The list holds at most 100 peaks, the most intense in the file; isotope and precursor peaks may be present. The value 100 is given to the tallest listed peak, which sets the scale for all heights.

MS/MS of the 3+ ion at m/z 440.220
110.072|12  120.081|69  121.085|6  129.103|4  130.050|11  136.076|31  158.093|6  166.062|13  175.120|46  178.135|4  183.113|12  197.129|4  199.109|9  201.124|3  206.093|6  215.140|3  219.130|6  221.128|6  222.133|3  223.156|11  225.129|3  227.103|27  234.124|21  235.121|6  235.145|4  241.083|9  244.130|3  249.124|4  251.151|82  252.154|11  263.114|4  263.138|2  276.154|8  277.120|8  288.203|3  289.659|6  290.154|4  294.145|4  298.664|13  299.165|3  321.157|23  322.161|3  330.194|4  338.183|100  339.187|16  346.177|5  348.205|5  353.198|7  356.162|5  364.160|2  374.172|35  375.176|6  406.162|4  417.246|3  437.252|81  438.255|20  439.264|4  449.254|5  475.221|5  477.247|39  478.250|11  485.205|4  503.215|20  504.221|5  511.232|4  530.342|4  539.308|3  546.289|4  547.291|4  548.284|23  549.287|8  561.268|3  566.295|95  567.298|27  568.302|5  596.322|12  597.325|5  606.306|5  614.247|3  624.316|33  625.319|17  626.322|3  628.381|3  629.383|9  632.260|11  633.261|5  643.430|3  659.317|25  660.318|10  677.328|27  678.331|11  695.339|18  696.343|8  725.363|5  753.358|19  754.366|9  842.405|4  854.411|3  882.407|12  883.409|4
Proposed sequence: LHPEFEEVYR
Estimated confidence: high
Other candidates: none close
Monoisotopic mass: 1317.6354 Da
Share of listed intensity explained: 82%
Cleavages seen: 8 of 9
From protein: Coiled-coil domain-containing protein 92 (CCDC92, Q53HC0)
Location: 214-223
Measured neutral mass: 1317.638 Da
Order not shown by the fragments: L1-H2
Fragment assignments: 338.183 (y2), 566.295 (y4), 251.151 (b2), 437.252 (y3), 120.081 (F immonium), 175.120 (y1), 477.247 (b4), 374.172 (internal PEF), 624.316 (b5), 136.076 (Y immonium), 567.298 (y4 isotope), 227.103 (internal PE), 677.328 (y5-18), 321.157 (y2-17), 548.284 (y4-18), 503.215 (internal PEFE), 438.255 (y3 isotope), 753.358 (b6), 695.339 (y5), 625.319 (b5 isotope), 339.187 (y2 isotope), 596.322 (a5), 110.072 (H immonium), 882.407 (b7), 252.154 (b2 isotope), 223.156 (a2), 678.331 (y5-18 isotope), 632.260 (internal PEFEE), 478.250 (b4 isotope), 199.109 (internal PE-28), 754.366 (b6 isotope), 696.343 (y5 isotope), 549.287 (y4-18 isotope), 277.120 (internal EF), 158.093 (y1-17), 375.176 (internal PEF isotope), 235.121 (internal HP), 219.130 (y3^2), 121.085 (F immonium isotope), 348.205 (b3), 356.162 (internal PEF-18), 449.254 (a4), 504.221 (internal PEFE isotope), 606.306 (b5-18), 597.325 (a5 isotope), 568.302 (y4 2nd isotope), 725.363 (a6), 633.261 (internal PEFEE isotope), 842.405 (y6), 883.409 (b7 isotope), 330.194 (b3-18), 511.232 (internal HPEF), 406.162 (internal EFE), 249.124 (internal EF-28), 235.145 (internal VY-28), 626.322 (b5 2nd isotope), 854.411 (a7), 322.161 (y2-17 isotope), 263.138 (internal VY), 364.160 (internal HPE)

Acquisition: organism=Homo sapiens. Tandem mass spectra were obtained by HCD.